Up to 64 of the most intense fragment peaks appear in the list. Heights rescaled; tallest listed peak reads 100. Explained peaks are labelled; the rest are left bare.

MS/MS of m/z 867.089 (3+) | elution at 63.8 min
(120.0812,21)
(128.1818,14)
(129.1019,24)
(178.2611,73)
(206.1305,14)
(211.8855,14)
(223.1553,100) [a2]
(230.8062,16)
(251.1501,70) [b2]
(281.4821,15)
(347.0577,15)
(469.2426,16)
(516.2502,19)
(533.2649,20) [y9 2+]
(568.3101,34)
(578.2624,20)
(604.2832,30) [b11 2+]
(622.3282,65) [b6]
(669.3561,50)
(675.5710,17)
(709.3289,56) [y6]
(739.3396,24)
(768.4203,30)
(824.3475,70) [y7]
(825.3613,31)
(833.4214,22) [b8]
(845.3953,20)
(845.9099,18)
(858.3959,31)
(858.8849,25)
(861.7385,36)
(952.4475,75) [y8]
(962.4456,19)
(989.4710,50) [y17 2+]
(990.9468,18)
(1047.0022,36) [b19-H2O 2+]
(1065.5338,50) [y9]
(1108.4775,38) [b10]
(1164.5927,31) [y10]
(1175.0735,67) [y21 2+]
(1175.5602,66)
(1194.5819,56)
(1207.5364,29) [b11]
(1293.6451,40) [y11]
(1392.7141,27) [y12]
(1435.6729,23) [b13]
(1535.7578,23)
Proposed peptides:
  HIGSINPNC(cam)DVVEVIKDGYENAR [confident, 99%]
Molecular formula: C110H175N33O38S
Calculated monoisotopic mass: 2598.2496 Da
Protein match: [Pyruvate dehydrogenase (acetyl-transferring)] kinase isozyme 1, mitochondrial (Pdk1, Q8BFP9)
Location: 213-235
Species: Mus musculus
Residues whose order the peaks leave open: H1-I2, G3-N6, P7-N8, C9-D10, G18-R23

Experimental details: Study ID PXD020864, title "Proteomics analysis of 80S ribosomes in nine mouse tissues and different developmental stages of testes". The sample derives from Mus musculus. Sample conditions: material: kidney; time: adult; extract: 80S ribosome (monosome) proteins. The peptides come from proteins digested with trypsin. Fragmentation was carried out by HCD, with Orbitrap Fusion Lumos as the instrument.